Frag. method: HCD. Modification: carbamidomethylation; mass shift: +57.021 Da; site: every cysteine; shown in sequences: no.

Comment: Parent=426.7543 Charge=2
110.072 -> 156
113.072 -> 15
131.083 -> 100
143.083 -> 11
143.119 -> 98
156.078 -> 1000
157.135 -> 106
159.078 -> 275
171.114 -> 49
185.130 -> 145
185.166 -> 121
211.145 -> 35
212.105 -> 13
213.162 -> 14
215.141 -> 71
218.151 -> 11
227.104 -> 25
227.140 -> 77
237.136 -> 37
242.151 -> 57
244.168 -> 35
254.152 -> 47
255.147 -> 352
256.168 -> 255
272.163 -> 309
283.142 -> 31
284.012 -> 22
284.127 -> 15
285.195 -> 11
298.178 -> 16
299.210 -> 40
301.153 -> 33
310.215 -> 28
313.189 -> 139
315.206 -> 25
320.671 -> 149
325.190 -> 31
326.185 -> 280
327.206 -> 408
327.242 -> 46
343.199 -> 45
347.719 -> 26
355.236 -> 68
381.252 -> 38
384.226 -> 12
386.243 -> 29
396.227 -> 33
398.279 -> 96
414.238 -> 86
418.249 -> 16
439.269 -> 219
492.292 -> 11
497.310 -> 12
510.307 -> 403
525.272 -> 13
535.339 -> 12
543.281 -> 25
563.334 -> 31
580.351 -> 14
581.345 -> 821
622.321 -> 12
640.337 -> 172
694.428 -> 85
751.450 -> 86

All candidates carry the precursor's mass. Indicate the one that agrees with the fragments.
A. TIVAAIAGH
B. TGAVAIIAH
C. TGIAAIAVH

The peptide is TGIAAIAVH (C). The b and y ions that match come to 3 for A, 6 for B and 13 for C.

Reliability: confident
Labelled peaks:
| m/z | ion |
|---|---|
| 156.08 | y1 |
| 255.15 | y2 |
| 326.19 | y3 |
| 439.27 | y4 |
| 510.31 | y5 |
| 581.35 | y6 |
| 694.43 | y7 |
| 347.72 | y7 2+ |
| 751.45 | y8 |
| 159.08 | b2 |
| 272.16 | b3 |
| 343.20 | b4 |
| 414.24 | b5 |
| 237.14 | y2-H2O |
| 254.15 | b3-H2O |
| 325.19 | b4-H2O |
| 396.23 | b5-H2O |
| 580.35 | b7-H2O |
| 131.08 | a2 |
| 244.17 | a3 |
| 315.21 | a4 |
| 386.24 | a5 |
| 143.08 | internal-AA |
| 143.12 | internal-GI-CO |
| 157.14 | internal-IA-CO |
| 171.11 | internal-GI |
| 185.13 | internal-IA |
| 242.15 | internal-GIA |
| 256.17 | internal-IAA |
| 313.19 | internal-GIAA |
| 327.21 | internal-AAIA |
| 355.24 | internal-AIAV |
| 110.07 | imm H |